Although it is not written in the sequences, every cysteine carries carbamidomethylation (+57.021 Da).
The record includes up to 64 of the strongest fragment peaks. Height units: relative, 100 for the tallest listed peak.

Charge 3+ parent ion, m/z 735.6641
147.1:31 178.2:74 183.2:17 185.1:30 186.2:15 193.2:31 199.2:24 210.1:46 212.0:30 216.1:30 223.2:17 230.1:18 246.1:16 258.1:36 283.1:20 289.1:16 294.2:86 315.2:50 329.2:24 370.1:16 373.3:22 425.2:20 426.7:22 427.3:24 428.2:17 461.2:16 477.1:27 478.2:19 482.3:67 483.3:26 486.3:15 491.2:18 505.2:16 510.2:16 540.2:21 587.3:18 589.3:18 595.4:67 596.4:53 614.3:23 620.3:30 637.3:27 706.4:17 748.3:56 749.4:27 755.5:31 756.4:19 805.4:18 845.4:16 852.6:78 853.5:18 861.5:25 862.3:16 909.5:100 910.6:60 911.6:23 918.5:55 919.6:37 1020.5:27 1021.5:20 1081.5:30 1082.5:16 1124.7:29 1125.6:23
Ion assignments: 909.5 y8, 294.2 y2, 852.6 y7, 482.3 y4, 595.4 y5, 910.6 y8 isotope, 748.3 b6, 918.5 b8, 919.6 b8 isotope, 258.1 b2, 755.5 y6, 147.1 y1, 1081.5 b9, 620.3 b5, 1124.7 y10, 1020.5 y9-NH3, 749.4 b6 isotope, 483.3 y4 isotope, 861.5 b7, 1125.6 y10 isotope, 373.3 b3, 1021.5 y9-NH3 isotope, 425.2 y3, 756.4 y6 isotope, 853.5 y7 isotope, 1082.5 b9 isotope
Top hit: KEDSCQLGYSQGPCLGMFK (0.99)
Mods: only the fixed ones | Molecular formula: C93H145N25O31S3 | Calculated mass: 2203.9700 Da | Precursor error: +0.2 ppm | Explained intensity: 53% | Bond coverage: 15 of 18 | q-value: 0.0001 | Residues whose order the peaks leave open: K1-E2, S4-C5, S10-Q11

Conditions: The peptides result from digestion with trypsin. Fragment ions were generated by HCD. Expect fragment mass errors of up to 0.5 m/z.